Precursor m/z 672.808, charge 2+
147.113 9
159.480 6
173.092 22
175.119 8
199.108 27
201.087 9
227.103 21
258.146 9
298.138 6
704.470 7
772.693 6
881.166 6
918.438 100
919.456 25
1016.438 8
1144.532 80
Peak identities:
m/z 918.438: y7
m/z 1144.532: y9
m/z 199.108: internal EP-28
m/z 173.092: a2
m/z 227.103: internal EP
m/z 258.146: y2-18
m/z 201.087: b2
m/z 147.113: y1
m/z 298.138: b3
What it could be:
* AEPEPMREEEK | fairly high, 90%
Modified residues: none; Molecular formula: C55H89N15O22S; Monoisotopic mass: 1343.6027 Da; Explained intensity: 81%; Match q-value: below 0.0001; Species: Homo sapiens; Order not shown by the fragments: A1-E2, P5-E10

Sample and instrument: The biological material was derived from Homo sapiens. The digest was prepared with trypsin. The peptides were measured on Q Exactive HF. Where isotope peaks gave a fragment's charge, it was converted to its singly charged m/z.